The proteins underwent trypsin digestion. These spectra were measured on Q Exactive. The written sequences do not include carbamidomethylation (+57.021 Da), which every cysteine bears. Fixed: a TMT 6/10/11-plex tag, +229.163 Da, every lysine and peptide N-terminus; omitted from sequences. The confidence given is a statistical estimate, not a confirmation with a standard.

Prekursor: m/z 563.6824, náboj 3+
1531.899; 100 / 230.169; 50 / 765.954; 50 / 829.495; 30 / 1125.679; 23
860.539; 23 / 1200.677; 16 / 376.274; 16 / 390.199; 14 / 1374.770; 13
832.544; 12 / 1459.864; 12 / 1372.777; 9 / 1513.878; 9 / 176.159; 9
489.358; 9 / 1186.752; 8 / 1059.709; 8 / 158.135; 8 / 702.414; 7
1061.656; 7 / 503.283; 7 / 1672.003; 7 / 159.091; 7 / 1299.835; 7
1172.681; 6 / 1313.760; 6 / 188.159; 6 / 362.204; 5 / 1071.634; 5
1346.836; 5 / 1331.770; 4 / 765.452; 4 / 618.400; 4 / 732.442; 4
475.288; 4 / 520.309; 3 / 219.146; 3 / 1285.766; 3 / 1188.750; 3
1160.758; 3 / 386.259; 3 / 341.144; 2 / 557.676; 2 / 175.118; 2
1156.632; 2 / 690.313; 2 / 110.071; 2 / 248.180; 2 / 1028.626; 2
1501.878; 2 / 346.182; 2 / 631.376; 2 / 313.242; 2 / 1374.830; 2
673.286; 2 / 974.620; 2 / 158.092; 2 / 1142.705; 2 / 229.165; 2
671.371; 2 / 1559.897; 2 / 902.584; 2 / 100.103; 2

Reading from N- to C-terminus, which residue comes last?
Lysine [K].

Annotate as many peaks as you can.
[(376.274, "y1+ +K"), (489.358, "y2+ +I"), (618.400, "y3+ +E"), (732.442, "y4+ +N"), (829.495, "y5+ +P"), (1186.752, "y6+ +K"), (1299.835, "y7+ +I"), (390.199, "b1+ +C"), (503.283, "b2+ +I"), (860.539, "b3+ +K"), (1071.634, "b5+ +PN"), (1200.677, "b6+ +E"), (1313.760, "b7+ +I"), (362.204, "a1+"), (475.288, "a2+"), (832.544, "a3+"), (1172.681, "a6+"), (1285.766, "a7+"), (557.676, "parent-H2O+++"), (341.144, "internal PNE"), (230.169, "intact tag")]

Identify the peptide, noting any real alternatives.
CIKPNEIK (confidence 0.99)

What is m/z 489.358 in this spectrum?
m/z 489.358, ion y2+, the last 2 residues (IK), charge 1+.

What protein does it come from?
Uncharacterized protein (NEMVEDRAFT_v1g91061, A7RRW9), residues 592 to 599.

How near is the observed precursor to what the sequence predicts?
Against the calculated m/z of 563.6827, the error is -0.6 ppm.

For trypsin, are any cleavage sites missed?
Count: 0.